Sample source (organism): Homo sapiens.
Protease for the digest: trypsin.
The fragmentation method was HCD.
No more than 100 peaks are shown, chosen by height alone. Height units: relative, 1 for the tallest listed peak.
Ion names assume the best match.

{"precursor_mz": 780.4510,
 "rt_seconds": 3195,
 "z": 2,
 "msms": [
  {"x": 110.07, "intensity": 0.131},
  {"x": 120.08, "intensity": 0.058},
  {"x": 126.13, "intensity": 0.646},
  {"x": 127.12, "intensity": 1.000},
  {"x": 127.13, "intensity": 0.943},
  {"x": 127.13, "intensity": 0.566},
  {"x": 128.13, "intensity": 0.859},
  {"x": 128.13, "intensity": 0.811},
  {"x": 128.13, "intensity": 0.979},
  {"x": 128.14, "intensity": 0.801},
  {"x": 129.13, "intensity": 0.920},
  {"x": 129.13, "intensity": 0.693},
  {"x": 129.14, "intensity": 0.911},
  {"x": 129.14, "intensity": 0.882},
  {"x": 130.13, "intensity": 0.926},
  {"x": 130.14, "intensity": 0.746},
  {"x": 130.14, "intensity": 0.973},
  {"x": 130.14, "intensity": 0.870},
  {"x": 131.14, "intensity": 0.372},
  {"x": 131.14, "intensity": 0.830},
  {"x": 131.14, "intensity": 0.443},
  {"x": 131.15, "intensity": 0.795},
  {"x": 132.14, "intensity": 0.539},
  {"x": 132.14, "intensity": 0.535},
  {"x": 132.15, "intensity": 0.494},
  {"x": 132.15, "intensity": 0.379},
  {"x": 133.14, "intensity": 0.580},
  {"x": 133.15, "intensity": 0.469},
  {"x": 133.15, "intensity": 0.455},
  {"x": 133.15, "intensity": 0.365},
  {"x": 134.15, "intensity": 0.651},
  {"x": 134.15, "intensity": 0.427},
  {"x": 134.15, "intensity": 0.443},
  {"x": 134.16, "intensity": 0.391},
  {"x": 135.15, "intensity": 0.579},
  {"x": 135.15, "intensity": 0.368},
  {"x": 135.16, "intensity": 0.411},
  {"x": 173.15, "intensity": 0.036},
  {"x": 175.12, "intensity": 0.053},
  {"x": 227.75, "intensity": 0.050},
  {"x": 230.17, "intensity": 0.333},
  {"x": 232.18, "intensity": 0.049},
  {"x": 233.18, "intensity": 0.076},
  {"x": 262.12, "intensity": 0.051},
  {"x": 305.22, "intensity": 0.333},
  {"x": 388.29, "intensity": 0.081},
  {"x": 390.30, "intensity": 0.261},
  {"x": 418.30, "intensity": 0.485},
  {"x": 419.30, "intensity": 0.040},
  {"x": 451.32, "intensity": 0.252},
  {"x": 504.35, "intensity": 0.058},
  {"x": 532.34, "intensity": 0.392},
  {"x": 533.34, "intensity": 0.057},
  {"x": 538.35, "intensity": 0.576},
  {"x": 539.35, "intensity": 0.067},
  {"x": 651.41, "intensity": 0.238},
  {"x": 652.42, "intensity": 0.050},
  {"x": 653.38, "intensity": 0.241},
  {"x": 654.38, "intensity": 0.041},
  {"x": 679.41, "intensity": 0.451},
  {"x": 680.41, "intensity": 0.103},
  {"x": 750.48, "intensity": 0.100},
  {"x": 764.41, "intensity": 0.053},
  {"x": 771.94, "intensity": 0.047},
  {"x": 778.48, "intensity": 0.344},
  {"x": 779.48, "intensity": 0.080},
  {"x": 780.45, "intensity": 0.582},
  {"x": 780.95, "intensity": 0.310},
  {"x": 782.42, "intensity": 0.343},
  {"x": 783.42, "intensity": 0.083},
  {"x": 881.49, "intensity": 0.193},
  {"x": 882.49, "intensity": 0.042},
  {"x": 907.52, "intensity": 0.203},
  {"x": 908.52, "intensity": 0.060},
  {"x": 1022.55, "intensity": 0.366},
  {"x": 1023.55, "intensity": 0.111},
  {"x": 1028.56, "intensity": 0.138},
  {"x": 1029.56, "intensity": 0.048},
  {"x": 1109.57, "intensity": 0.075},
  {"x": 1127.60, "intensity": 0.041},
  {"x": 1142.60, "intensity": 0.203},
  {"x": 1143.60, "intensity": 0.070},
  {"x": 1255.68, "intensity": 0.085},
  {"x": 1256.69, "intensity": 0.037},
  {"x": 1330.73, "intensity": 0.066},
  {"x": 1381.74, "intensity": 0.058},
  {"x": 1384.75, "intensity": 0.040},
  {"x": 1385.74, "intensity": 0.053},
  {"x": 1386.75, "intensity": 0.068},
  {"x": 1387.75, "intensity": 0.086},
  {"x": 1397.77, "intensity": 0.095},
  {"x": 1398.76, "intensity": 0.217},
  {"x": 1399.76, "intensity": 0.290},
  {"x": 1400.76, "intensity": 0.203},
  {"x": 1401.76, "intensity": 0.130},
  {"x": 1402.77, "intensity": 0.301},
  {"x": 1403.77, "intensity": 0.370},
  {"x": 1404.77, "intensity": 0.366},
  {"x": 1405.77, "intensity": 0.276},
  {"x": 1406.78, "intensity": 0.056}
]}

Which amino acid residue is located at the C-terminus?
K (lysine).

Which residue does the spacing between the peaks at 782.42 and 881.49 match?
Difference 99.07, in line with valine (V) (residue mass 99.07).

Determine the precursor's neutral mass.
Multiplying (m/z − 1.00728) by 2 gives a neutral mass of 1558.887 Da.

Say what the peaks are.
imm F at 120.08 | reporter at 126.13 | reporter at 127.12 | reporter at 127.13 | reporter at 127.13 | reporter at 128.13 | reporter at 128.13 | reporter at 128.13 | reporter at 128.14 | reporter at 129.13 | reporter at 129.13 | reporter at 129.14 | reporter at 129.14 | reporter at 130.13 | reporter at 130.14 | reporter at 130.14 | reporter at 130.14 | reporter at 131.14 | reporter at 131.14 | reporter at 131.14 | reporter at 131.15 | reporter at 132.14 | reporter at 132.14 | reporter at 132.15 | reporter at 132.15 | reporter at 133.14 | reporter at 133.15 | reporter at 133.15 | reporter at 133.15 | reporter at 134.15 | reporter at 134.15 | reporter at 134.15 | reporter at 134.16 | reporter at 135.15 | reporter at 135.15 | reporter at 135.16 | internal-NF at 262.12 | intact tag at 305.22 | a1 at 390.30 | b1 at 418.30 | b1 isotope at 419.30 | y1 at 451.32 | a2 at 504.35 | b2 at 532.34 | b2 isotope at 533.34 | y2 at 538.35 | y2 isotope at 539.35 | a3 at 651.41 | a3 isotope at 652.42 | y3 at 653.38 | y3 isotope at 654.38 | b3 at 679.41 | b3 isotope at 680.41 | a4 at 750.48 | y4-H2O at 764.41 | precursor-NH3^2 at 771.94 | b4 at 778.48 | b4 isotope at 779.48 | precursor^2 at 780.45 | precursor^2 isotope at 780.95 | y4 at 782.42 | y4 isotope at 783.42 | y5 at 881.49 | y5 isotope at 882.49 | b5 at 907.52 | b5 isotope at 908.52 | b6 at 1022.55 | b6 isotope at 1023.55 | y6 at 1028.56 | y6 isotope at 1029.56 | b7 at 1109.57 | y7 at 1142.60 | y7 isotope at 1143.60

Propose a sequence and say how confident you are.
(+304.21)-LNFVEDSK(+304.21) (prob. 0.99)

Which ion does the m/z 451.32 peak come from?
The peak at m/z 451.32 is assigned to y1, which represents the last residue (K), charge 1+.